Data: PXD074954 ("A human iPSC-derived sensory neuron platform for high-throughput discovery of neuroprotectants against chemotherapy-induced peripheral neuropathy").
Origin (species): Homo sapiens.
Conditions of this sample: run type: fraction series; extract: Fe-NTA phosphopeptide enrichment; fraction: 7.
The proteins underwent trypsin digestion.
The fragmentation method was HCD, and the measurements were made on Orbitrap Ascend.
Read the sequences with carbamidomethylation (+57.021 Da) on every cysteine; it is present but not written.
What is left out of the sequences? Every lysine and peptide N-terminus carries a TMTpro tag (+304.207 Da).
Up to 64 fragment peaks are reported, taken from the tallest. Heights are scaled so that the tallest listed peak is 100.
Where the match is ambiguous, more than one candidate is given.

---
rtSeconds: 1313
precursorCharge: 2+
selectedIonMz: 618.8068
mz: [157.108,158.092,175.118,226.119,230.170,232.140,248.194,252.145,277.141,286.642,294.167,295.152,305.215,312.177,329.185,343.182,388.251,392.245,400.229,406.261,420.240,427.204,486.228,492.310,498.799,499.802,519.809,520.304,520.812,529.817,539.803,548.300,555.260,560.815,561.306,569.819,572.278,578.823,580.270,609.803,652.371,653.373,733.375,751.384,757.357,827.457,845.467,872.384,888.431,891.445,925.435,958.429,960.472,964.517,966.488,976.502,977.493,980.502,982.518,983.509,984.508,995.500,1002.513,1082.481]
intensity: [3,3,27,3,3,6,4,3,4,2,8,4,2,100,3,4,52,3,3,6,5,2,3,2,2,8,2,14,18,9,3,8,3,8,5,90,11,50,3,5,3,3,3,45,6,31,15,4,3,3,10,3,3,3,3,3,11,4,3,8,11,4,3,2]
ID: T(ph)PVQDHR
Reliability: 99%
Mass error: +0.5 ppm
Cleavages seen: 5 of 6
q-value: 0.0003
Protein match: Microtubule-associated protein 1B (MAP1B, P46821)
Residues: 1633-1639
Species: Homo sapiens
Order taken from the database: P2-V3
Fragment assignments: 312.177: y(2) | 569.819: parent-H3PO4++ | 751.384: y(6) | 827.457: b(5)-H3PO4 | 175.118: y(1) | 925.435: b(5) | 294.167: y(2)-H2O | 609.803: parent-H2O++ | 295.152: y(2)-NH3 | 733.375: y(6)-H2O | 486.228: b(1) | 157.108: y(1)-H2O | 158.092: y(1)-NH3 | 555.260: y(4) | 964.517: b(6)-H3PO4 | 305.215: whole tag | 427.204: y(3)